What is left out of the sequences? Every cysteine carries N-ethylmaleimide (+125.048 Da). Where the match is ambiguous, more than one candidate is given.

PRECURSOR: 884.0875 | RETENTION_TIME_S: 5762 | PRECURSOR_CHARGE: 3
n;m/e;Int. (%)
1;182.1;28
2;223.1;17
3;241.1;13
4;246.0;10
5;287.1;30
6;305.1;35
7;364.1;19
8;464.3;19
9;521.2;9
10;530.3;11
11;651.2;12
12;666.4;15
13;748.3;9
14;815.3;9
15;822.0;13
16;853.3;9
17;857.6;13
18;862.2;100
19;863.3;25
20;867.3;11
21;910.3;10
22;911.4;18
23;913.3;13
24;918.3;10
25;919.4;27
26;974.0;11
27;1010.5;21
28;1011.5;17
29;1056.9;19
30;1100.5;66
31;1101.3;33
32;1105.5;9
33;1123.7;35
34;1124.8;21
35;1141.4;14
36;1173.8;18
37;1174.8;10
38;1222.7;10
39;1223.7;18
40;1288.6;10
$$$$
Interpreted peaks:
464.3 y(4)
666.4 y(6)
911.4 y(9)
1010.5 y(10)
1123.7 y(11)
1222.7 y(12)
862.2 y(16) 2+
1056.9 y(19) 2+
1100.5 y(20) 2+
1173.8 y(21) 2+
305.1 b(2)
815.3 b(6)
974.0 y(18)-H2O 2+
287.1 b(2)-H2O
521.2 b(4)-H2O
910.3 b(7)-H2O
1124.8 y(11) 13C
Call: (+42.01)-DM(+15.99)FSFEIPEHHVIVSASSDGFIK 0.75; or another sequence or form 0.25

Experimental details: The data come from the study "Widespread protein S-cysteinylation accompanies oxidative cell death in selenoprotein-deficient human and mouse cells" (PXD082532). The study's record names Homo sapiens and Mus musculus. Sample details: extract: in-gel tryptic digest. The digest was prepared with trypsin. The spectra come from Orbitrap Fusion Lumos, and fragmentation was by HCD. Low-resolution MS/MS; allow 0.5 m/z on fragment masses.